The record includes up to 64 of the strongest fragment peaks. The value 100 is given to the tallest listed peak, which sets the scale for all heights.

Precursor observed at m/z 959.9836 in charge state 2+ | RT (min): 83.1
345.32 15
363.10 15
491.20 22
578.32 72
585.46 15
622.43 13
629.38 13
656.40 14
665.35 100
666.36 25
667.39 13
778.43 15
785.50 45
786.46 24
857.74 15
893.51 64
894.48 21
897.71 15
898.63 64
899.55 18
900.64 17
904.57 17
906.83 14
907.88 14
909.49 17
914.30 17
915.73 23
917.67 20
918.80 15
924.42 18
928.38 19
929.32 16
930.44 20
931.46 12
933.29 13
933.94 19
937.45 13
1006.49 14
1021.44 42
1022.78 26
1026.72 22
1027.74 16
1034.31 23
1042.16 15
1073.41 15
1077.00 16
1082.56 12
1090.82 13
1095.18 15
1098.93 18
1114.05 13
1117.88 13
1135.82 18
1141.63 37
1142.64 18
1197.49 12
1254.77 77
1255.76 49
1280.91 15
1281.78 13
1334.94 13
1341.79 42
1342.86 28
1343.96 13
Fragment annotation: 491.20 (y4), 578.32 (y5 +S), 665.35 (y6 +S), 778.43 (y7 +I), 893.51 (y8 +D), 1021.44 (y9 +Q), 585.46 (b5), 656.40 (b6 +A), 785.50 (b7 +E), 898.63 (b8 +L), 1026.72 (b9 +Q), 1141.63 (b10 +D), 1254.77 (b11 +I), 1341.79 (b12 +S), 666.36 (y6 13C), 786.46 (b7 13C), 894.48 (y8 13C), 899.55 (b8 13C), 1027.74 (b9 13C), 1142.64 (b10 13C), 1255.76 (b11 13C), 1342.86 (b12 13C)
Top candidate: [Carbamidomethyl]-VVSLEAELQDISSQESK 0.75

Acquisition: The specimen is from Homo sapiens. Sample details: strain: 38HK (HPV38 E6/E7-transformed keratinocytes); material: nuclear protein extract; extract: tandem affinity purification (IgG then calmodulin). Digestion protease: trypsin. The measurements used LTQ Orbitrap Elite as the mass spectrometer and CID for fragmentation. Fragment tolerance: 0.5 m/z.